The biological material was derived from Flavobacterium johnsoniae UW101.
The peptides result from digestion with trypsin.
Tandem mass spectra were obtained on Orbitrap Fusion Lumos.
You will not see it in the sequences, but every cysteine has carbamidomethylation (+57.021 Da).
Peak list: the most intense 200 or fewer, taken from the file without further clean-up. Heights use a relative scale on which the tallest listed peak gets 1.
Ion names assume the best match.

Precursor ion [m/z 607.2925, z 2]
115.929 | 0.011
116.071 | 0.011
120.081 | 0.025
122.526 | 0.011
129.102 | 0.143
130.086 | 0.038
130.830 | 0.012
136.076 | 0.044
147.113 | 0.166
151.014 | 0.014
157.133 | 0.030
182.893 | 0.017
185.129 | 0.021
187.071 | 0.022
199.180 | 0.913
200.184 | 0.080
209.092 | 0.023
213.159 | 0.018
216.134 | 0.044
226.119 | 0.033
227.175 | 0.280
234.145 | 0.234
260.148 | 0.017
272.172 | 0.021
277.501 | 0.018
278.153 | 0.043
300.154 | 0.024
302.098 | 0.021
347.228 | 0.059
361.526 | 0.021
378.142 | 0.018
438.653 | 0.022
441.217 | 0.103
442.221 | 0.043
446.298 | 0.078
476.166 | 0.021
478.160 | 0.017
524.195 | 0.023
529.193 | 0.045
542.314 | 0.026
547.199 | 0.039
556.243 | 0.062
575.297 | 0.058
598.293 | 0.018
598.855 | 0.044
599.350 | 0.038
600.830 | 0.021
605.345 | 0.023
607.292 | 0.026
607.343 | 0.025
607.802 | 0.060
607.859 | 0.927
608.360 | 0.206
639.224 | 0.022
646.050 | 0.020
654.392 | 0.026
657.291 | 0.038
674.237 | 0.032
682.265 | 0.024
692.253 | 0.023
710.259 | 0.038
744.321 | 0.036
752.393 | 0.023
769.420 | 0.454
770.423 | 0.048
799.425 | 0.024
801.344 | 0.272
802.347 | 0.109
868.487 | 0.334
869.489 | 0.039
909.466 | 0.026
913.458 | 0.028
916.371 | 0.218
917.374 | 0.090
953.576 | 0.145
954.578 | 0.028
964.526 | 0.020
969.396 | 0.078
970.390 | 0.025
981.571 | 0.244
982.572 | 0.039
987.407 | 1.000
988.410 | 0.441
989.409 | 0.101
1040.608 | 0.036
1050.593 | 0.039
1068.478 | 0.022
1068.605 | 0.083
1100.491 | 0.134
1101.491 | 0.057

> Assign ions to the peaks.
- 129.10: y1-H2O
- 130.09: y1-NH3
- 136.08: Y immonium
- 147.11: y1
- 157.13: internal IA-CO
- 185.13: internal IA
- 187.07: internal AD
- 199.18: a2
- 200.18: a2 M+1
- 227.18: b2
- 278.15: y2
- 300.15: internal IAD
- 441.22: y3
- 442.22: y3 M+1
- 556.24: y4
- 607.29: parent++
- 657.29: y5
- 744.32: y6
- 801.34: y7
- 802.35: y7 M+1
- 916.37: y8
- 917.37: y8 M+1
- 969.40: y9-H2O
- 987.41: y9
- 988.41: y9 M+1
- 989.41: y9 M+2
- 1100.49: y10
- 1101.49: y10 M+1

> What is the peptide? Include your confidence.
IIADGSTDYMK (confidence 0.99)
Probable co-eluting peptide: RIVVGEDVLSK [z=2] - y2 234.15, y3 347.23, y4 446.30, b6 654.39, b7 769.42, b8 868.49, b9 981.57, b10 1068.61